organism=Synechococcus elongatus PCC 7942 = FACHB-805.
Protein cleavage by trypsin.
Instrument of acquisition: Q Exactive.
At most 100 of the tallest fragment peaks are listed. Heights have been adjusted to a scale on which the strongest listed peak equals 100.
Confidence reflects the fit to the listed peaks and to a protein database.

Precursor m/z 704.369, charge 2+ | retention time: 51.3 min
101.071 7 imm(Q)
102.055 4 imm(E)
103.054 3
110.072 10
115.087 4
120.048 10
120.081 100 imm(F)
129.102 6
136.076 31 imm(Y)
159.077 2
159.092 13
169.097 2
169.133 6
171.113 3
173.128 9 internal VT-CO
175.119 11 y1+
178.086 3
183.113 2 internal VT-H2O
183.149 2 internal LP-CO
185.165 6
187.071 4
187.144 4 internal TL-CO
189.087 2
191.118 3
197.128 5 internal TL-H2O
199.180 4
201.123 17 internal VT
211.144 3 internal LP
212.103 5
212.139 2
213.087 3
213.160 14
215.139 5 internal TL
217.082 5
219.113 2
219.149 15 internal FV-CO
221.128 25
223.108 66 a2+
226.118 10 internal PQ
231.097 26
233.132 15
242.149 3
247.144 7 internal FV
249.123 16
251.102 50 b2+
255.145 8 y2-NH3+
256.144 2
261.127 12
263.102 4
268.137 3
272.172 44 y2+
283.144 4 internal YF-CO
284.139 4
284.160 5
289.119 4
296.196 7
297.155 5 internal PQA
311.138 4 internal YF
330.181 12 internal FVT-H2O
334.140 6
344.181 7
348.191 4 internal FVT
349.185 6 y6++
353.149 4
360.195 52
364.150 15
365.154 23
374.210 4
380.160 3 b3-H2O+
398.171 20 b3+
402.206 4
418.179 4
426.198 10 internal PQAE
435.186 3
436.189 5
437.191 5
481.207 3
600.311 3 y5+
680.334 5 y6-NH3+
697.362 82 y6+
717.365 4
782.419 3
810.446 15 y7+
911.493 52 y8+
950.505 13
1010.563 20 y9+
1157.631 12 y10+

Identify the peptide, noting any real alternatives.
1) SYFVTLPQAEPR: 0.99

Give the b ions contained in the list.
b2 and b3.

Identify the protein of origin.
NAD(P)H-quinone oxidoreductase subunit N (ndhN, Q31L05), residues 122 to 133.

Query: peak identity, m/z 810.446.
m/z 810.446 is identified as y7+, representing the last 7 residues (LPQAEPR), charge 1+.